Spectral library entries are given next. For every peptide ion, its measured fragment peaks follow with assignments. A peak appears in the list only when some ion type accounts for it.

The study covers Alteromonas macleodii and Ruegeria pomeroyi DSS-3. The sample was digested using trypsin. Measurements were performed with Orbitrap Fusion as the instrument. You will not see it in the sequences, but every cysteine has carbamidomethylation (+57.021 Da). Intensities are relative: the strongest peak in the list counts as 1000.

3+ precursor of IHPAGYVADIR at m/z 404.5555
158.092; 40 [y1-17]
159.076; 17 [internal AD-28]
169.097; 65 [internal PA]
171.112; 15 [internal VA]
175.119; 203 [y1]
187.071; 18 [internal AD]
201.123; 54 [internal DI-28]
223.155; 46 [a2]
226.118; 111 [internal PAG]
229.118; 11 [internal DI]
235.119; 86 [internal HP]
251.150; 245 [b2]
271.176; 63 [y2-17]
286.138; 11 [internal VAD]
288.202; 1000 [y2]
292.128; 28 [internal AGY]
386.204; 11 [y3-17]
389.181; 121 [internal PAGY]
391.197; 18 [internal AGYV]
457.242; 16 [y4-17]
474.267; 319 [y4]
476.263; 101 [b5]
488.247; 21 [internal PAGYV]
573.335; 69 [y5]
611.329; 86 [a6]
621.311; 14 [b6-18]
639.323; 202 [b6]
738.397; 27 [b7]
Confidence: secure, 99%

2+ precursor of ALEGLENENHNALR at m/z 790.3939
157.133; 952 [a2]
158.092; 45 [y1-17]
171.112; 77 [internal GL]
175.119; 531 [y1]
185.128; 669 [b2]
186.087; 106 [internal NA]
187.070; 99 [internal EG]
243.133; 193 [internal LE]
288.202; 161 [y2]
300.154; 195 [internal LEG]
314.169; 170 [b3]
359.238; 246 [y3]
371.192; 344 [b4]
473.282; 393 [y4]
539.752; 71 [y9-18(2+)]
540.250; 101 [y9-17(2+)]
548.757; 84 [y9(2+)]
605.305; 102 [y10(2+)]
610.343; 386 [y5]
625.299; 87 [y11-17(2+)]
633.811; 465 [y11(2+)]
689.330; 207 [y12-18(2+)]
689.824; 310 [y12-17(2+)]
698.334; 341 [y12(2+)]
724.381; 434 [y6]
781.877; 216 [precursor-17(2+)]
853.425; 364 [y7]
950.446; 76 [y8-17]
967.469; 670 [y8]
1078.499; 69 [y9-18]
1079.490; 245 [y9-17]
1096.506; 1000 [y9]
1209.604; 169 [y10]
1249.588; 82 [y11-17]
1266.616; 611 [y11]
1377.645; 98 [y12-18]
1395.641; 297 [y12]
Confidence: secure, 99%

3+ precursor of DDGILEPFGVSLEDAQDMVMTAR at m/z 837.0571
171.111; 108 [internal GI]
173.128; 192 [internal SL-28]
175.119; 767 [y1]
187.071; 186 [internal DA]
201.123; 257 [internal SL]
215.138; 134 [internal LE-28]
217.132; 165 [internal PF-28]
227.102; 175 [internal EP]
231.061; 477 [b2]
243.134; 205 [internal LE]
244.093; 149 [internal QD]
245.128; 176 [internal PF]
246.157; 141 [y2]
288.082; 1000 [b3]
302.150; 451 [internal PFG]
347.202; 277 [y3]
358.161; 128 [internal LED]
373.171; 245 [a4]
401.166; 465 [b4]
401.217; 515 [internal PFGV]
478.244; 623 [y4]
577.309; 442 [y5]
643.297; 162 [b6]
708.350; 644 [y6]
823.380; 689 [y7]
934.414; 216 [y8-17]
951.448; 231 [y8]
1022.466; 249 [y9]
1137.490; 266 [y10]
1266.549; 207 [y11]
1267.561; 209 [y11 M+1]
1466.651; 224 [y13]
Confidence: secure, 99%

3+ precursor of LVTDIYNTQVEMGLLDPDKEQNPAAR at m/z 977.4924
169.096; 38 [internal PA]
171.113; 30 [internal GL]
175.119; 204 [y1]
183.113; 51 [internal VT-18]
185.090; 34 [internal DP-28]
185.165; 826 [a2]
201.123; 79 [internal VT]
213.087; 37 [internal DP]
213.160; 554 [b2]
216.098; 52 [internal NT]
217.082; 146 [internal TD]
228.134; 41 [internal QV]
229.118; 66 [internal DI]
230.113; 60 [internal TQ]
246.154; 40 [y2]
278.114; 48 [internal YN]
314.207; 50 [b3]
316.149; 42 [internal VTD]
330.167; 265 [internal TDI]
414.245; 190 [y4]
429.235; 347 [b4]
514.320; 44 [a5]
542.319; 62 [b5]
656.344; 165 [y6]
785.386; 73 [y7]
892.438; 81 [y16(2+)]
913.483; 181 [y8]
971.825; 67 [precursor-17(3+)]
1005.996; 58 [y18(2+)]
1006.489; 79 [y18(2+) M+1]
1047.513; 83 [y19-18(2+)]
1056.513; 57 [y19(2+)]
1113.544; 185 [y20(2+)]
1125.561; 1000 [y10]
1195.073; 407 [y21(2+)]
1240.585; 296 [y11]
1251.612; 67 [y22(2+)]
1353.675; 224 [y12]
1359.666; 140 [y24(2+)]
1523.777; 220 [y14]
1654.839; 183 [y15]
1783.855; 166 [y16]
Confidence: secure, 99%

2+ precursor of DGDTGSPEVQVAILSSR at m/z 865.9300
159.076; 32 [internal TG]
173.055; 51 [b2]
175.119; 38 [y1]
199.107; 35 [internal PE-28]
217.081; 50 [internal DT]
227.102; 127 [internal PE]
228.097; 22 [internal TGS-18]
228.132; 16 [internal VQ]
246.108; 33 [internal TGS]
256.092; 27 [internal GDT-18]
262.150; 44 [y2]
270.071; 17 [b3-18]
274.103; 46 [internal GDT]
288.082; 105 [b3]
314.135; 20 [internal SPE]
326.170; 78 [internal PEV]
349.182; 151 [y3]
361.135; 42 [a4]
371.118; 40 [b4-18]
389.129; 75 [b4]
428.140; 52 [b5-18]
446.151; 46 [b5]
454.230; 63 [internal PEVQ]
462.266; 225 [y4]
515.172; 138 [b6-18]
533.183; 124 [b6]
553.297; 39 [internal PEVQV]
575.350; 109 [y5]
599.842; 125 [y11(2+)]
624.333; 28 [internal PEVQVA]
646.386; 230 [y6]
741.267; 21 [b8-18]
745.455; 165 [y7]
840.337; 19 [b9-18]
856.492; 21 [y8-17]
858.347; 16 [b9]
873.513; 264 [y8]
972.581; 187 [y9]
1101.625; 70 [y10]
1180.667; 25 [y11-18]
1181.663; 26 [y11-18 M+1]
1198.676; 1000 [y11]
1285.709; 104 [y12]
1324.717; 20 [y13-18]
1342.730; 167 [y13]
Confidence: secure, 99%

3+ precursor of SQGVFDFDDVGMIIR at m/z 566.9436
158.091; 76 [y1-17]
175.119; 613 [y1]
216.098; 93 [b2]
245.125; 52 [a3]
271.176; 79 [y2-17]
273.119; 252 [b3]
288.203; 83 [y2]
302.151; 87 [internal GMI]
372.187; 87 [b4]
378.129; 72 [internal DFD]
401.287; 163 [y3]
532.329; 95 [y4]
589.349; 1000 [y5]
688.416; 93 [y6]
803.446; 152 [y7]
Confidence: secure, 99%